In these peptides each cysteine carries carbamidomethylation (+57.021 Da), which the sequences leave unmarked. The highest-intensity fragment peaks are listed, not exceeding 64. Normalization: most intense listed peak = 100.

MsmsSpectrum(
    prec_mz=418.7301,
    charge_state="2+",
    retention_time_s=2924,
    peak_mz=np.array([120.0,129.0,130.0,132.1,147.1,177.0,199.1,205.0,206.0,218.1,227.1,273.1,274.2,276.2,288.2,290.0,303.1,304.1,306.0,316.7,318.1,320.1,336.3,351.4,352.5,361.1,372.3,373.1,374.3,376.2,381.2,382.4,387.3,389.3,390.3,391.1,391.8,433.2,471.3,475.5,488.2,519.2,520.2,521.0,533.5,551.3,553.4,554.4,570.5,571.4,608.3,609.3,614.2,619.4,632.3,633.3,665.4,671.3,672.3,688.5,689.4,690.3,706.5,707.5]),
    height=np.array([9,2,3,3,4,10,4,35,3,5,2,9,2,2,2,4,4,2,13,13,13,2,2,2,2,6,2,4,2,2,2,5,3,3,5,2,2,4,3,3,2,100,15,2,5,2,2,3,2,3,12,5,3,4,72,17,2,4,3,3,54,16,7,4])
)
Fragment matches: {"147.1": "y1", "218.1": "y2", "519.2": "y5", "632.3": "y6", "316.7": "y6 2+", "689.4": "y7", "205.0": "b2", "318.1": "b3", "433.2": "b4", "520.2": "b5", "619.4": "b6", "690.3": "b7", "130.0": "y1-NH3", "671.3": "y7-H2O", "177.0": "a2", "633.3": "y6 13C"}
Candidate: FGLN(+0.98)SVAK (confidence 99%)
Modifications: deamidation on N4; Formula: C38H61N9O12; Share of listed intensity explained: 68%; Backbone bonds with an ion: 7 of 7; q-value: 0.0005; Taxon: Mesomycoplasma hyopneumoniae; Measured neutral mass: 835.446 Da; Order not shown by the fragments: none

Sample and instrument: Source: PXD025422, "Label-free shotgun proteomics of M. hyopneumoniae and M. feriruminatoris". Species in the dataset: Mesomycoplasma hyopneumoniae 232 and Mycoplasma feriruminatoris. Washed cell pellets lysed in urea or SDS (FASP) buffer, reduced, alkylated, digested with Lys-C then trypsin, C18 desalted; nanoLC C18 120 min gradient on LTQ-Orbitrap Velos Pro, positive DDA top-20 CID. Sample conditions: strain: 232; material: cells; medium: Hayflick medium without glucose with 0.5% sodium pyruvate; time: 48 h growth. Digest: trypsin. MS2 spectra: CID, acquired on LTQ Orbitrap Velos. Fragment masses are of low resolution, good to about 0.5 m/z.